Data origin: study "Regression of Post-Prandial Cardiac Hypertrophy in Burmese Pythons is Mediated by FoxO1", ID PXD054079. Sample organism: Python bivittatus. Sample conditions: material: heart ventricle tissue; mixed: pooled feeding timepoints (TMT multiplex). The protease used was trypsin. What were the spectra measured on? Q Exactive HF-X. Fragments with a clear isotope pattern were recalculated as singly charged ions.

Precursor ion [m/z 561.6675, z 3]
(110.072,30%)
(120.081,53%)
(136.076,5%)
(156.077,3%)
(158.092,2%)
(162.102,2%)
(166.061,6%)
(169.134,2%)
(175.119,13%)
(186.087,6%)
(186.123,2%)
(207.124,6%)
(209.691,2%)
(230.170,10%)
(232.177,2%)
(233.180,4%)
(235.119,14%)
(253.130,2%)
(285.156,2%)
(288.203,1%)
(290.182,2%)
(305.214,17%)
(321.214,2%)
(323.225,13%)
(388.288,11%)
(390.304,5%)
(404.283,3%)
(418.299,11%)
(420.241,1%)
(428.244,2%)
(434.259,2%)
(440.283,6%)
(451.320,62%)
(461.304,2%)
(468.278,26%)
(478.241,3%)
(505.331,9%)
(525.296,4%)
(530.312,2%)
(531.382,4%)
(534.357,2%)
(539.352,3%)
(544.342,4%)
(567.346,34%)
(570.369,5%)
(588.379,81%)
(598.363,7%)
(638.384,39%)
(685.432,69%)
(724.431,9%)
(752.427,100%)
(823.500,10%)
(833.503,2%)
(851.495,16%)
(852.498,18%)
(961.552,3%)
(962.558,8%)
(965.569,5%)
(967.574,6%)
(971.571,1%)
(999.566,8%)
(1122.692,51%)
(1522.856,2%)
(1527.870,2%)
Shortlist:
1) [TMTpro]-YVANVFPHK[TMTpro] (confidence 0.99)
Modified residues: a TMTpro tag on the N-terminus and a TMTpro tag on K9
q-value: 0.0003
Organism: Python bivittatus
Precursor neutral mass: 1681.981 Da
Fragment annotation: 451.32 y(1)+, 588.38 y(2)+, 685.43 y(3)+, 468.28 b(1)+, 567.35 b(2)+, 638.38 b(3)+, 752.43 b(4)+, 851.50 b(5)+, 570.37 y(2)-H2O+, 440.28 a(1)+, 539.35 a(2)+, 724.43 a(4)+, 823.50 a(5)+, 158.09 int. AN-CO, 186.09 int. AN, 207.12 int. PH-CO, 235.12 int. PH, 285.16 int. VAN, 110.07 Imm-H, 120.08 Imm-F, 136.08 Imm-Y, 305.21 whole tag